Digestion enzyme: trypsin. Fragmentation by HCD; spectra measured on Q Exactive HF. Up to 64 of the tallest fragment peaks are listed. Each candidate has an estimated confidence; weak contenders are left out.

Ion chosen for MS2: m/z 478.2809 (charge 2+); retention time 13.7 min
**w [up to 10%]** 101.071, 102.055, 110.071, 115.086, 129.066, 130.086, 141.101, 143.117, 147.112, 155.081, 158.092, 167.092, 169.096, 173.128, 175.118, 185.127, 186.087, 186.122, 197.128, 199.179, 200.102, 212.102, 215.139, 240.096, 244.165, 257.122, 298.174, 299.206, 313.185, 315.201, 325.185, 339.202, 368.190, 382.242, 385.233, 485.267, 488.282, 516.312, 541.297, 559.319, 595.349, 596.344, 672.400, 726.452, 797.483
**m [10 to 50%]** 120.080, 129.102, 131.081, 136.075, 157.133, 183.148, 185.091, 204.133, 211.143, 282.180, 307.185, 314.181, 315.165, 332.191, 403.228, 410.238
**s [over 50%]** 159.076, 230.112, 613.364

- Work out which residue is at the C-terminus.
  Lysine, K.

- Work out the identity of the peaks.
  m/z 101.071: Q immonium
m/z 129.102: y1-H2O
m/z 130.086: y1-NH3
m/z 131.081: a2
m/z 147.112: y1
m/z 157.133: int. AL-CO
m/z 158.092: int. QG-CO
m/z 159.076: b2
m/z 183.148: int. LP-CO
m/z 185.127: int. AL
m/z 186.087: int. QG
m/z 186.122: y2-H2O
m/z 200.102: int. AQ
m/z 204.133: y2
m/z 211.143: int. LP
m/z 212.102: b3-H2O
m/z 230.112: b3
m/z 257.122: int. AQG
m/z 282.180: int. ALP
m/z 307.185: y6++
m/z 313.185: int. LAQ
m/z 314.181: y3-H2O
m/z 315.165: y3-NH3
m/z 325.185: b4-H2O
m/z 332.191: y3
m/z 403.228: y4
m/z 410.238: int. PLAQ
m/z 516.312: y5
m/z 613.364: y6
m/z 726.452: y7
m/z 797.483: y8

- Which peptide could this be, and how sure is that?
  - SAALPLAQGK (almost certain, 99%)

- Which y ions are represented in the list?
  y1, y2, y3, y4, y5, y6, y7 and y8.

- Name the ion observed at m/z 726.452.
  m/z 726.452 is y7: the last 7 residues (LPLAQGK), charge 1+.

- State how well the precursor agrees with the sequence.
  The expected m/z is 478.2822, making the error -2.7 ppm.

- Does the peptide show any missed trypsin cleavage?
  Count: 0.